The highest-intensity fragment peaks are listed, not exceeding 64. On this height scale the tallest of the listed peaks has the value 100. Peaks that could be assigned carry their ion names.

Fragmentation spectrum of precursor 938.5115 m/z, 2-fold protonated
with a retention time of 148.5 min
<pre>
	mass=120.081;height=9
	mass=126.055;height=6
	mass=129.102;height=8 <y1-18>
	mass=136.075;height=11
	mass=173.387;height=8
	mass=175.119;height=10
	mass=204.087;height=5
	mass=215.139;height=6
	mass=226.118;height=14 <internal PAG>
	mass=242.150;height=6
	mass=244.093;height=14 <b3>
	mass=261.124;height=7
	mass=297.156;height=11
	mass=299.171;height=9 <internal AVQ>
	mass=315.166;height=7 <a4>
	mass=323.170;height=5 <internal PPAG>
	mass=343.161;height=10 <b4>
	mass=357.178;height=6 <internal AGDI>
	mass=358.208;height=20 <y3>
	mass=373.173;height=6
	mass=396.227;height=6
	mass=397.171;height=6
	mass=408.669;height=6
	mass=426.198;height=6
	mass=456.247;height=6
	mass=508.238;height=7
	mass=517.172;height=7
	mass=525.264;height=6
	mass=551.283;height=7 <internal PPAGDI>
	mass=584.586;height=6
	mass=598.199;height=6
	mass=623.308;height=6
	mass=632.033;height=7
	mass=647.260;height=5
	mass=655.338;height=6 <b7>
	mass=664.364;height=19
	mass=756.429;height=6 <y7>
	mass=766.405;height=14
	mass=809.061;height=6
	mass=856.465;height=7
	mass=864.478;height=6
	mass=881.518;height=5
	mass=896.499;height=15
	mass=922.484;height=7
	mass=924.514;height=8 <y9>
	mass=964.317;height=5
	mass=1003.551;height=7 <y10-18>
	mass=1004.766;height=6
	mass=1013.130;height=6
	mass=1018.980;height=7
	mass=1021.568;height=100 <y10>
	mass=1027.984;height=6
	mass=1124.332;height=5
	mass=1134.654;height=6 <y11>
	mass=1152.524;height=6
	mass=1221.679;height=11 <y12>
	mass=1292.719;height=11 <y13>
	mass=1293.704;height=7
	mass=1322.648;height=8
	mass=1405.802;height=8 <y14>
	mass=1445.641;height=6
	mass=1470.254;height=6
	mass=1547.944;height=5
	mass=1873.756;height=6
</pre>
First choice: GDAVQLASLPPAGDILPNK
Estimated confidence: 99%
Other possibilities: none in contention
Mods: none
Elemental formula: C83H138N22O27
Monoisotopic mass: 1875.0102 Da
Mass error: -0.9 ppm
Share of listed intensity explained: 45%
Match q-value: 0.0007

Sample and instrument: Sample conditions: organism: human gut microbiota; material: fecal microbes (stool). Digestion was done with trypsin. The spectra come from Orbitrap Fusion, and fragmentation was by HCD.